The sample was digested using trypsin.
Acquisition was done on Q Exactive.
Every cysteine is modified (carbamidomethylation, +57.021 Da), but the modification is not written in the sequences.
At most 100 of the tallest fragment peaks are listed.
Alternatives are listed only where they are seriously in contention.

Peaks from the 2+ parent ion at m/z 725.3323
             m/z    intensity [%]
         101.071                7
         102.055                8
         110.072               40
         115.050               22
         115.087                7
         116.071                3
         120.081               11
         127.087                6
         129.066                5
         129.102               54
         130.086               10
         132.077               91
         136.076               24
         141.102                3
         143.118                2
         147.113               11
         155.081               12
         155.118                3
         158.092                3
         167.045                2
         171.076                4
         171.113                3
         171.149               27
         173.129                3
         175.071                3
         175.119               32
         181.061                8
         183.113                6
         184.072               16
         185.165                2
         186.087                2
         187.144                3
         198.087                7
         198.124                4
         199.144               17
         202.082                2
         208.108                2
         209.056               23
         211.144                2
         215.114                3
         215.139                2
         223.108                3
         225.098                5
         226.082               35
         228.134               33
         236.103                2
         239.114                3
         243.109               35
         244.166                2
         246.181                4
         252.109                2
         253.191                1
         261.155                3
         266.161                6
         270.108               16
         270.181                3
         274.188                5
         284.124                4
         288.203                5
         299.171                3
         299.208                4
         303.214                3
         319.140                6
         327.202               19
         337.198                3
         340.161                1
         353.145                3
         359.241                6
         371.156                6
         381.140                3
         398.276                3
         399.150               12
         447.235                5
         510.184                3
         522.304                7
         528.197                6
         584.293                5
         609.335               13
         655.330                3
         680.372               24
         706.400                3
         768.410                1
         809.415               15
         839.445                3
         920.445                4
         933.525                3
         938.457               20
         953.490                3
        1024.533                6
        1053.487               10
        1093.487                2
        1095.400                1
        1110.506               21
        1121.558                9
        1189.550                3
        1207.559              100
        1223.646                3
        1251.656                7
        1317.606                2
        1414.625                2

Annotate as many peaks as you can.
immonium Q at 101.071, immonium E at 102.055, immonium Y at 136.076, y1-NH3 at 158.092, y1 at 175.119, a2 at 215.114, b2-H2O at 225.098, b2-NH3 at 226.082, b2 at 243.109, PGD internal at 270.108, y2 at 288.203, b3 at 340.161, y3 at 359.241, PGDE internal at 399.150, y4 at 522.304, PGDEE internal at 528.197, y5 at 609.335, y6 at 680.372, y7 at 809.415, y8-H2O at 920.445, y8 at 938.457, y9 at 1053.487, y10-NH3 at 1093.487, y10 at 1110.506, y11-H2O at 1189.550, y11 at 1207.559, y12-H2O at 1317.606

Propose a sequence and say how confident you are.
NQPGDEEASYAIR [99%]